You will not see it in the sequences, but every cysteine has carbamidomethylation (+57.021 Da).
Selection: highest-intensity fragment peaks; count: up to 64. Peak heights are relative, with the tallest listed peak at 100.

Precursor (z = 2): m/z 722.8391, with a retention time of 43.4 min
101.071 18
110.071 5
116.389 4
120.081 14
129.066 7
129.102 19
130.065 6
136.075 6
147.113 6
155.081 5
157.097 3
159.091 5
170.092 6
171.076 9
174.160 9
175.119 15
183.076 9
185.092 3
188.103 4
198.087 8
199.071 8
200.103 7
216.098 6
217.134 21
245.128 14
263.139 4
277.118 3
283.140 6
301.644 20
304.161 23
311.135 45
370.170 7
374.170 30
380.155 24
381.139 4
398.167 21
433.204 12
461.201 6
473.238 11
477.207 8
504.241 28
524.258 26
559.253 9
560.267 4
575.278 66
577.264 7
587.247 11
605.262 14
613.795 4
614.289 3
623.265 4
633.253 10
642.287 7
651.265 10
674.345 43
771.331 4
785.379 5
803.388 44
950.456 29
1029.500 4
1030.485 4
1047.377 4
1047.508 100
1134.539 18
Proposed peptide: [-17.0265]-QAQSPFEVAAEER [0.99]
Elemental formula: C62H93N17O23
Matched intensity: 79%
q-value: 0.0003
Interpreted peaks:
101.071,imm Q
120.081,imm F
155.081,a2+
157.097,SP-CO internal
175.119,y1+
183.076,b2+
185.092,SP internal
188.103,QS-CO internal
198.087,QS-H2O internal
200.103,AQ internal
216.098,QS internal
217.134,PF-CO internal
245.128,PF internal
277.118,FE internal
283.140,a3+
304.161,y2+
311.135,b3+
370.170,a4+
374.170,PFE internal
380.155,b4-H2O+
381.139,b4-NH3+
398.167,b4+
433.204,y3+
461.201,SPFE internal
473.238,PFEV internal
477.207,b5-H2O+
504.241,y4+
524.258,y9++
575.278,y5+
614.289,a6+
642.287,b6+
674.345,y6+
771.331,b7+
785.379,y7-H2O+
803.388,y7+
950.456,y8+
1029.500,y9-H2O+
1030.485,y9-NH3+
1047.508,y9+
1134.539,y10+

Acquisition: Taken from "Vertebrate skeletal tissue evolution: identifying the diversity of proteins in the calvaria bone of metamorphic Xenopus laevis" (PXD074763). The sample was sourced from Xenopus laevis. Recorded for this sample: material: calvaria bone (frontoparietal); time: stage NF60 (metamorphic tadpole). The protein sample was treated with trypsin for digestion. The mass spectrometer used was Q Exactive HF-X, with HCD as the fragmentation method.